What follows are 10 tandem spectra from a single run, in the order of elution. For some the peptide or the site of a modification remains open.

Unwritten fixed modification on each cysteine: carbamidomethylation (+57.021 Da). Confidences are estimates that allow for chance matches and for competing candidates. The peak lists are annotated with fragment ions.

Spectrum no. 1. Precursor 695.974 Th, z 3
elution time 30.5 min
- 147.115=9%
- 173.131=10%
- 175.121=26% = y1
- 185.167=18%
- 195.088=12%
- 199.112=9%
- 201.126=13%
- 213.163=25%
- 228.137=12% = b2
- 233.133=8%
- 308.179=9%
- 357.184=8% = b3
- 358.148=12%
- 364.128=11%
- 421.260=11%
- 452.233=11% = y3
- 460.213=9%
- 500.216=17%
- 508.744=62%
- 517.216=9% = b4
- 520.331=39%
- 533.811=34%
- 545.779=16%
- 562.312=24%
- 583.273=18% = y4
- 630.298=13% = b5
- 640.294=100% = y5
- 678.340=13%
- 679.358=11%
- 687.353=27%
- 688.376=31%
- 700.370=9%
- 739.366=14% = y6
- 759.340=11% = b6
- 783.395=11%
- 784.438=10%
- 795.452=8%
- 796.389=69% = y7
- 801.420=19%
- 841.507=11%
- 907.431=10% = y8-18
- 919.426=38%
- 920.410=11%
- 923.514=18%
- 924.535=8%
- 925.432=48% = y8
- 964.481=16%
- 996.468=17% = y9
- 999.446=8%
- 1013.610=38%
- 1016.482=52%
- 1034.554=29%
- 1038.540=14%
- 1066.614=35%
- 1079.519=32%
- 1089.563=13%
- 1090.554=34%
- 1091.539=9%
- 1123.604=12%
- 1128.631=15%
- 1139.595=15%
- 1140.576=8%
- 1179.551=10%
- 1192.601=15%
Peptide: LNECLEGNCAEGVGMNYR
Certainty: almost certain
Calculated mass: 2084.8714 Da | Cleavages seen: 13 of 17 | From protein: Prothrombin (F2, P00735) | Taxon: Bos taurus | Neutral mass: 2084.900 Da
Further peaks fit a co-eluting peptide: HGLLVPNNTTDQELQHIR (3+, m/z 695.71): 195.09 -> b2 | 421.26 -> b4 | 520.33 -> b5 | 795.45 -> y6 | 923.51 -> y7 | 1038.54 -> y8 | 1139.60 -> y9

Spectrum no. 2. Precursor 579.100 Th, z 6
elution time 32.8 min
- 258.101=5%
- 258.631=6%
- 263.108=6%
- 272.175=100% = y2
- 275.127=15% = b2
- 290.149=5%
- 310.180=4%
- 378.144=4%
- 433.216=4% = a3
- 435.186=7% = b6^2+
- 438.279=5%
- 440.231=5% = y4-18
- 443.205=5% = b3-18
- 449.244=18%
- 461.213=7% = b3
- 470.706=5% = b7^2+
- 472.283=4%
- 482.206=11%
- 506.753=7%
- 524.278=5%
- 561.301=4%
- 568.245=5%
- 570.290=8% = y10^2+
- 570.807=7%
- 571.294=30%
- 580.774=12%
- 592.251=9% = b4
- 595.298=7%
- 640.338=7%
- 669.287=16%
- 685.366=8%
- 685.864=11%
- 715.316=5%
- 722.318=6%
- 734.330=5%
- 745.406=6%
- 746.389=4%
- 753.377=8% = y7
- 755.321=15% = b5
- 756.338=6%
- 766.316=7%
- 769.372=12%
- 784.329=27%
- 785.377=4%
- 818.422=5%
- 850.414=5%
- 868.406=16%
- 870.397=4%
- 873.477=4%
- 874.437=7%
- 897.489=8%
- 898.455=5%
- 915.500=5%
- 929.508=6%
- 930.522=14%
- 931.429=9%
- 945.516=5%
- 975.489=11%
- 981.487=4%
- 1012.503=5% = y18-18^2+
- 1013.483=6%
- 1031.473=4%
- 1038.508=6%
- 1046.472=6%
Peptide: HHWMYNATSYHHSYEDTGLLCIHASADPR
Certainty: highly likely
Calculated mass: 3468.5153 Da | Cleavages seen: 9 of 28 | From protein: Mitochondrial-processing peptidase subunit alpha (PMPCA, Q10713) | Taxon: Homo sapiens | Neutral mass: 3468.556 Da

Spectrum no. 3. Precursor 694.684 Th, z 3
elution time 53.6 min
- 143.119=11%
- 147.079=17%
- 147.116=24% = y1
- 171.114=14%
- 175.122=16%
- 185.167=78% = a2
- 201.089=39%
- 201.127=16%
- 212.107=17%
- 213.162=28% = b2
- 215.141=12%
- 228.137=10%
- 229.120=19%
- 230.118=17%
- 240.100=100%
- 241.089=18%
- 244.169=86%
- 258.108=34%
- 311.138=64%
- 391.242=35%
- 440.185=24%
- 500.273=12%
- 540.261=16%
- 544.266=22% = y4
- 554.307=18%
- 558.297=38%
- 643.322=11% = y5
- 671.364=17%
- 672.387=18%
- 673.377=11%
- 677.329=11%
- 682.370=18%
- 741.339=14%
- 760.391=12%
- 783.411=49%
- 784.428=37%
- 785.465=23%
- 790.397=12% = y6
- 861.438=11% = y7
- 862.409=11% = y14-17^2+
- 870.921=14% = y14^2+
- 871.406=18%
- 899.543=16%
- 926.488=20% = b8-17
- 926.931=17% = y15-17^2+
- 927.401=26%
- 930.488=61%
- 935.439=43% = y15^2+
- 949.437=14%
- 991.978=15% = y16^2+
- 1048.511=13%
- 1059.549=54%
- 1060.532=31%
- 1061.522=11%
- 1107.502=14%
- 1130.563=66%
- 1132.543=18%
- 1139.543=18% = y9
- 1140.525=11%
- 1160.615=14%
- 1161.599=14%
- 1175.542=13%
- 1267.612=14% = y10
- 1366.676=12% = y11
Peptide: VIECDVVKDYAFVHMEK
Certainty: almost certain
Calculated mass: 2080.9962 Da | Cleavages seen: 11 of 16 | From protein: RNA-binding protein 14 (RBM14, Q96PK6) | Taxon: Homo sapiens | Neutral mass: 2081.030 Da

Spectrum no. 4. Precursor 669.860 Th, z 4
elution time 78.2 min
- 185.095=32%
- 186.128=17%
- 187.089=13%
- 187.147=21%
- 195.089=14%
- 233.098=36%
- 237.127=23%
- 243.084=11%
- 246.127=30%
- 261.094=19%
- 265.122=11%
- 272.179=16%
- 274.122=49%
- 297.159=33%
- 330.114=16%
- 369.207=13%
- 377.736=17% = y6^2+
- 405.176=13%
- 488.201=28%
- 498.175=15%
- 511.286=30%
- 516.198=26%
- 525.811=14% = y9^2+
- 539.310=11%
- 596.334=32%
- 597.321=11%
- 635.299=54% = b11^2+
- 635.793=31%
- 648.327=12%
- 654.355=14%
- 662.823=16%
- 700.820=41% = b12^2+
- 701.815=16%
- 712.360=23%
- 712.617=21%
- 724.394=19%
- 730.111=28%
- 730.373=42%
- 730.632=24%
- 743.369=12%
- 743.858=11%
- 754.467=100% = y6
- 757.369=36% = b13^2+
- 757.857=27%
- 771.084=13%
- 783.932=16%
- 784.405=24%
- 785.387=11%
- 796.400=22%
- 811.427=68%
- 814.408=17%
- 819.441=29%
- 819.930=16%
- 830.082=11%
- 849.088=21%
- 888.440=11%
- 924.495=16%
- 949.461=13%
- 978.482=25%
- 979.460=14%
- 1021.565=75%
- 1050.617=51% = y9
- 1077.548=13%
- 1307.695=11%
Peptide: KIEAAHCLACDMLIPAQPQLLQR
Certainty: about even
Neutral mass: 2675.411 Da

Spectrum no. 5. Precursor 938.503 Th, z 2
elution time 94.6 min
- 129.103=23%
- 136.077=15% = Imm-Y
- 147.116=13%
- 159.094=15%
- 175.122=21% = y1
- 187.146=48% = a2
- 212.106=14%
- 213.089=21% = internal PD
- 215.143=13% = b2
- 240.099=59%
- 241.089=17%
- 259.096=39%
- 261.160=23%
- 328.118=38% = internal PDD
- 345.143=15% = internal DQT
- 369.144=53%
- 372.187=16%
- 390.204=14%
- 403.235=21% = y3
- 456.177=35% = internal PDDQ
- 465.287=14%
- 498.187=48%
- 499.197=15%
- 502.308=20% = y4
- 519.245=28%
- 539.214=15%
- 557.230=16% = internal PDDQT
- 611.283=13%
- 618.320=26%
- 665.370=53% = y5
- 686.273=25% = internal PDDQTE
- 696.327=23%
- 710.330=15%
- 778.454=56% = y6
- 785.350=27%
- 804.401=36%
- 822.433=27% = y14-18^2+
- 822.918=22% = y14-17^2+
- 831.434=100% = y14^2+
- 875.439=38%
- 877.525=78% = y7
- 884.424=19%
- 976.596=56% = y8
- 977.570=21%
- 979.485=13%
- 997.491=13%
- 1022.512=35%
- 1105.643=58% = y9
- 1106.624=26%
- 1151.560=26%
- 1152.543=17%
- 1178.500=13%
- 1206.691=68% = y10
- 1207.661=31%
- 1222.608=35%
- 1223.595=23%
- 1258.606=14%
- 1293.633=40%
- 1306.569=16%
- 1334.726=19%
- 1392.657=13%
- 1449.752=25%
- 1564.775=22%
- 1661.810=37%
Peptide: TLPDDQTEVVIYVVER
Certainty: almost certain
Calculated mass: 1874.9626 Da | Cleavages seen: 10 of 15 | From protein: Nucleoporin p54 (NUP54, Q7Z3B4) | Taxon: Homo sapiens | Neutral mass: 1874.991 Da

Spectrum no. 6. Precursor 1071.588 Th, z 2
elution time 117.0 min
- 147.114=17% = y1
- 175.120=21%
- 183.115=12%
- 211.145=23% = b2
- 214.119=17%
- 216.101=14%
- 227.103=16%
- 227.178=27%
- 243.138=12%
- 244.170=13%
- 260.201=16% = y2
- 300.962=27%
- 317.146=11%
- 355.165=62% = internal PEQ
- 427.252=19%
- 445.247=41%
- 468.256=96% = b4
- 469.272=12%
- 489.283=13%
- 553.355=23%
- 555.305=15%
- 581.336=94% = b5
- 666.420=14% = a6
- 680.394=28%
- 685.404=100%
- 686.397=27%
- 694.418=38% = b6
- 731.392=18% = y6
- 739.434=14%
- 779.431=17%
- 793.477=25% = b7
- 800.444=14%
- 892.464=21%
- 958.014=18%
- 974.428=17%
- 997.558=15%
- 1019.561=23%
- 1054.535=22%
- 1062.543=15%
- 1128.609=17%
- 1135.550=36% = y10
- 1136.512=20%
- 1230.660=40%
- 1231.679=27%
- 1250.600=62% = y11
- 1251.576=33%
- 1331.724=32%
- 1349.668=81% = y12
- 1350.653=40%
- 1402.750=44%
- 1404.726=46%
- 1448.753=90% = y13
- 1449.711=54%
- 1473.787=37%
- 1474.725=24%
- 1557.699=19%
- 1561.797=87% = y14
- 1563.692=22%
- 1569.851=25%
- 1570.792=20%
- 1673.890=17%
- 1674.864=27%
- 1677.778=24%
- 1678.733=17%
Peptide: IPEQIIVVDSSMVENEVIK
Certainty: almost certain
Calculated mass: 2141.1290 Da | Cleavages seen: 10 of 18 | From protein: General transcription factor 3C polypeptide 1 (GTF3C1, Q12789) | Taxon: Homo sapiens | Neutral mass: 2141.161 Da

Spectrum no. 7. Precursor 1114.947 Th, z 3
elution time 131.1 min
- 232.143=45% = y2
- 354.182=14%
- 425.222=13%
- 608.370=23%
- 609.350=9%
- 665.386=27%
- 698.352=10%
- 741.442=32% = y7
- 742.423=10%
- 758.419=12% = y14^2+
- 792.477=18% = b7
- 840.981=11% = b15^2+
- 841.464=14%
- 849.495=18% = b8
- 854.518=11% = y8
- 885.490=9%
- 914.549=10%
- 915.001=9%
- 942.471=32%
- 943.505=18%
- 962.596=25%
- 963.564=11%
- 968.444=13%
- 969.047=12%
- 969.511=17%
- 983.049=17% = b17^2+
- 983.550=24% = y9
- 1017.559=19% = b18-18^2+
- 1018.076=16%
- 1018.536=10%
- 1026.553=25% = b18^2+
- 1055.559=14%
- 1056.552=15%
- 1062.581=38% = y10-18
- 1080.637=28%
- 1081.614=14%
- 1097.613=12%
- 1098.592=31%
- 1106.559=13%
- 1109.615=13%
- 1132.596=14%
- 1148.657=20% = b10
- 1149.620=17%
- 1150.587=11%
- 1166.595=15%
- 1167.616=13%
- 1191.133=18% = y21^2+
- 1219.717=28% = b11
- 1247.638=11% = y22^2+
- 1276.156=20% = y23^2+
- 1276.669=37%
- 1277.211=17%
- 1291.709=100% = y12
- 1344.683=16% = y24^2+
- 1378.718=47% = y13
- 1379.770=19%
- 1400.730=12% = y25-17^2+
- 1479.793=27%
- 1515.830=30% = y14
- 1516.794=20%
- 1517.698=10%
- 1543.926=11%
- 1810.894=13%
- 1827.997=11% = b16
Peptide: VLLSLEHGLWAPNLHFHSPNPEIPALLDGR
Certainty: highly likely
Calculated mass: 3341.7673 Da | Cleavages seen: 14 of 29 | From protein: Fatty acid synthase (FASN, P49327) | Taxon: Homo sapiens | Neutral mass: 3341.819 Da

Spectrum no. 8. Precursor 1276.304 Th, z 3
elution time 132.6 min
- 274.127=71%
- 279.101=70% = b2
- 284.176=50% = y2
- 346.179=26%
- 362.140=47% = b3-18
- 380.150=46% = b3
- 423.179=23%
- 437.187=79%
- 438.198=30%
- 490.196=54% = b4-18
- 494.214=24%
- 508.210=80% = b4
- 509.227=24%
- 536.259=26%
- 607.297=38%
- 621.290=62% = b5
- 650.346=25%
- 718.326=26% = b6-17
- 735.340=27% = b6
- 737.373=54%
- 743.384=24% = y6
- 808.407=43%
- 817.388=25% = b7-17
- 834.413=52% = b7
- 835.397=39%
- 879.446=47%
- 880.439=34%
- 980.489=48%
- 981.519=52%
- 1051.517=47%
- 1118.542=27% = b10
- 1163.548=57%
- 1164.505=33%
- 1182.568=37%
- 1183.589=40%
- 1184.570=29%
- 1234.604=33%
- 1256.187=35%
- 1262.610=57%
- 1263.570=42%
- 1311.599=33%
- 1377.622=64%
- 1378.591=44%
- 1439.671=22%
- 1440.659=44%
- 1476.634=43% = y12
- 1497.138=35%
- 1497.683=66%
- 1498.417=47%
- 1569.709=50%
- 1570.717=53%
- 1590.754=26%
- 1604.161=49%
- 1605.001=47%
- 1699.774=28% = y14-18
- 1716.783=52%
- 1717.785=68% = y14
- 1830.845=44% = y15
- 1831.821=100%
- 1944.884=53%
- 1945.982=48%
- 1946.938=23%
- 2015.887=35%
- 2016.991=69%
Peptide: DYTQINVGNLELSANHNILQIVDVCMESEKDHK
Certainty: highly likely
Calculated mass: 3825.8302 Da | Cleavages seen: 12 of 32 | From protein: Probable ATP-dependent RNA helicase DDX17 (DDX17, Q92841) | Taxon: Homo sapiens | Neutral mass: 3825.890 Da
Further peaks fit a co-eluting peptide: LCYVALDFEQEMATAASSSSLEK (2+, m/z 1275.61): 274.13 -> b2 | 536.26 -> b4 | 607.30 -> b5 | 650.35 -> y6 | 737.37 -> y7 | 879.45 -> y9 | 1570.72 -> b13

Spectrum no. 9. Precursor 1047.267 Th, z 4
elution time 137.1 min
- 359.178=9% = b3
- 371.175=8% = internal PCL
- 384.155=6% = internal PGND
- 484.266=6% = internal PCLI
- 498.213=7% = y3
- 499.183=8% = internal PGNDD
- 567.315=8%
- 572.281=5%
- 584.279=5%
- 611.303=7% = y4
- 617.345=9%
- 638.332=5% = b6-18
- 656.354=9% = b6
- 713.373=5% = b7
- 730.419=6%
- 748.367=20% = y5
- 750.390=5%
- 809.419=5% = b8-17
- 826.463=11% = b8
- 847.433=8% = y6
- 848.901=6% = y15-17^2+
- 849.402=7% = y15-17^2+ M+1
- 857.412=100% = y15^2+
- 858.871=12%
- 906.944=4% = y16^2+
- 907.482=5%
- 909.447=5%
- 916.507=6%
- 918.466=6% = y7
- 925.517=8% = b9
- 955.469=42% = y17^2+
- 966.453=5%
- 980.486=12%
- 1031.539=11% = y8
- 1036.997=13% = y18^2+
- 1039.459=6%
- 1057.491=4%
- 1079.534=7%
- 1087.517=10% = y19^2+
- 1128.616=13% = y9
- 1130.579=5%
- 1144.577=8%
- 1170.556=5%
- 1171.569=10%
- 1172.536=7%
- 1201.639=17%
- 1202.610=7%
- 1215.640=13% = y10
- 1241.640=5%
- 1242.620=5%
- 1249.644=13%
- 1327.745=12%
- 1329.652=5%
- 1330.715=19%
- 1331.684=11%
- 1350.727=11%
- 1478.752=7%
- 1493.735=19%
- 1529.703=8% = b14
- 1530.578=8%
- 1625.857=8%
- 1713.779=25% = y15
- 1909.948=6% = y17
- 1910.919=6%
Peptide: MNIPTVGIVDTNCNPCLITYPVPGNDDSPLAVHLYCR
Certainty: almost certain
Calculated mass: 4184.9792 Da | Cleavages seen: 19 of 36 | From protein: Small ribosomal subunit protein uS2m (MRPS2, Q9Y399) | Taxon: Homo sapiens | Neutral mass: 4185.039 Da

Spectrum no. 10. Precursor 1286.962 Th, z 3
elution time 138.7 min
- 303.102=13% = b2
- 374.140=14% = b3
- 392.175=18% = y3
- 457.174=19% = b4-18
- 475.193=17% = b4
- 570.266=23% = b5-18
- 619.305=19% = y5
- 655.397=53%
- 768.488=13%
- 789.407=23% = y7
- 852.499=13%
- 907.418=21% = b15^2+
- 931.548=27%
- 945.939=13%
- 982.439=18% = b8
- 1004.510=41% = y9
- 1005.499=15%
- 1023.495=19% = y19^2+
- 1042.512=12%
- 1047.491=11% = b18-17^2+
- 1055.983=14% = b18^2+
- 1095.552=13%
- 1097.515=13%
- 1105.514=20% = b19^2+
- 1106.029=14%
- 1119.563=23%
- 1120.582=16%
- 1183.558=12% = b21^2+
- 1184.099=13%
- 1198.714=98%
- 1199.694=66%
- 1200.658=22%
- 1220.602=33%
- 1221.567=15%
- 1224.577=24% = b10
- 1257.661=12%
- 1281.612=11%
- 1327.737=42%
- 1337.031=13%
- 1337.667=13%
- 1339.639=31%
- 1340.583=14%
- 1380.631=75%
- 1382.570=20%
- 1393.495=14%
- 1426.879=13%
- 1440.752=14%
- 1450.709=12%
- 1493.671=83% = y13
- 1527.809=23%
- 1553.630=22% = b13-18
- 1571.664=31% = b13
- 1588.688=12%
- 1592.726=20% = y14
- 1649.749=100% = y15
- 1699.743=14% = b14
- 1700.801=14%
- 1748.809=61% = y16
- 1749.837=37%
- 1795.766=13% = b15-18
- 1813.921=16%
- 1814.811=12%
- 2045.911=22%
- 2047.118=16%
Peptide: [+42.0106]-MEATLEQHLEDTMKNPSIVGVLCTDSQGLNLGCR
Certainty: highly likely
Calculated mass: 3857.8056 Da | Cleavages seen: 16 of 33 | From protein: Ragulator complex protein LAMTOR5 (LAMTOR5, O43504) | Taxon: Homo sapiens | Neutral mass: 3857.864 Da

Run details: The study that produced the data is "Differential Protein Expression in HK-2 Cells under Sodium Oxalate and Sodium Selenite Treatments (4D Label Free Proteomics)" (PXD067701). The sample was taken from Homo sapiens. Human proximal tubular HK-2 cells were exposed to sodium oxalate (with sodium selenite also studied) to investigate oxalate-induced injury and ferroptosis by label-free proteomics. These runs hold untreated HK-2 cells and sodium oxalate-treated cells, three replicates each. The sample: strain: HK-2; material: cells; treatment: sodium oxalate. The proteins were cleaved with trypsin. Precursors were fragmented using HCD; instrument: Q Exactive.